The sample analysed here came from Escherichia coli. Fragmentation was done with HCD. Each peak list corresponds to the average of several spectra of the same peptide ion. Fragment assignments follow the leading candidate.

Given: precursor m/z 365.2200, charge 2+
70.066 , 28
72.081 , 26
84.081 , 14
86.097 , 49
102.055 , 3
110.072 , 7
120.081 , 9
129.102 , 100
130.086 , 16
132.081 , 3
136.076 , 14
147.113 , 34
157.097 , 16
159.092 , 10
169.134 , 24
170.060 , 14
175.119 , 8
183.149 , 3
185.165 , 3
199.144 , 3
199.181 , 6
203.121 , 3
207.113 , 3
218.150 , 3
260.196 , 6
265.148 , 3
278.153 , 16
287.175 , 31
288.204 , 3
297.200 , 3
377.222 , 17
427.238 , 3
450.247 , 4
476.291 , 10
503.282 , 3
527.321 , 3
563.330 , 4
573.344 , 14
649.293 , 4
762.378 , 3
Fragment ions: 147.11 y1 +K, 278.15 y2 +M, 377.22 y3 +V, 476.29 y4 +V, 573.34 y5 +P, 287.18 y5(2+), 157.10 b2 +GV, 130.09 y1-NH3, 129.10 a2, 199.14 internal VV, 427.24 internal PVVM, 70.07 imm(P), 72.08 imm(V), 84.08 imm(K-NH3)
Interpretation: GVPVVMK
Match confidence: 0.99
Runners-up: none found
Intensity explained: 62%
Cleavages seen: 5 of 6
From protein: Fatty acid oxidation complex subunit alpha (fadB, P21177)
Location: 336-342
Organism: Escherichia coli